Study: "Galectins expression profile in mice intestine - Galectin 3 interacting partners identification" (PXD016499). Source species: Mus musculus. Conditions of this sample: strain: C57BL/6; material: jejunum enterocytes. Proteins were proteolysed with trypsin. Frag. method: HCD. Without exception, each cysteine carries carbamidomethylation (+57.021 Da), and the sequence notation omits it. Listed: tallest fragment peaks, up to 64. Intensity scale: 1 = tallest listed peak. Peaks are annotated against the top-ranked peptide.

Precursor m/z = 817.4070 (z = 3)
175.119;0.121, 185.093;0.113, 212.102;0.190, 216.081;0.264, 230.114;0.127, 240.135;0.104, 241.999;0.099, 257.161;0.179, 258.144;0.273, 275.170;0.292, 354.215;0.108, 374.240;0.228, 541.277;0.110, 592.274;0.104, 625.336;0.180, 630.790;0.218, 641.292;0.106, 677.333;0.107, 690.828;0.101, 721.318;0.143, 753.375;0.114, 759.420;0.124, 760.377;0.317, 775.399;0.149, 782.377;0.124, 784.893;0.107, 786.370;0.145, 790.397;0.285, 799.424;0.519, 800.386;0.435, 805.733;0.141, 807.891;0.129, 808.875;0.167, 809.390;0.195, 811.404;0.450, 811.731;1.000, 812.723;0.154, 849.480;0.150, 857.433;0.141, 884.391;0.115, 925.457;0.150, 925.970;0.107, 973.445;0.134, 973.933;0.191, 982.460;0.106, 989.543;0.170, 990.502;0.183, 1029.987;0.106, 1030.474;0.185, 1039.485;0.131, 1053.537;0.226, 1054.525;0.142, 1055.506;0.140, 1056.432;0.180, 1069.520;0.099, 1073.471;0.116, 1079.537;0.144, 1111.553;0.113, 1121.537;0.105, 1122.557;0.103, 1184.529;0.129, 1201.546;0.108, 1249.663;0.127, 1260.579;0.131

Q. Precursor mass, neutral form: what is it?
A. 2449.199 Da, which is the difference m/z − 1.00728 multiplied by 3.

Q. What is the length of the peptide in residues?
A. A total of 22 residues.

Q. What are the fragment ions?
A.
212.102	b2-H2O
230.114	b2
257.161	y2-H2O
258.144	y2-NH3
275.170	y2
374.240	y3
592.274	b10-H2O^2
625.336	y12^2
641.292	b11-NH3^2
690.828	b12-NH3^2
721.318	b6-NH3
775.399	y15^2
811.404	prec-H2O^3
811.731	prec-NH3^3
849.480	y8
884.391	b7-NH3
925.457	y17^2
973.445	b18-H2O^2
973.933	b18-NH3^2
982.460	b18^2
989.543	y10-CH4SO
1029.987	b19-H2O^2
1030.474	b19-NH3^2
1053.537	y10
1054.525	y19^2
1056.432	b9-NH3
1073.471	b9
1079.537	b20-H2O^2
1184.529	b10-NH3
1201.546	b10
1249.663	y12

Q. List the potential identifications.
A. QTLEEHYGDKPVGM(ox)GGTFIVQK
Posterior probability: 99%

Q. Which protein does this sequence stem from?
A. Ester hydrolase C11orf54 homolog (Q91V76), residues 190 to 211; the same sequence is also encoded elsewhere (other genes: 1).

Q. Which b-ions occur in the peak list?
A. b2, b9, b10 and b18.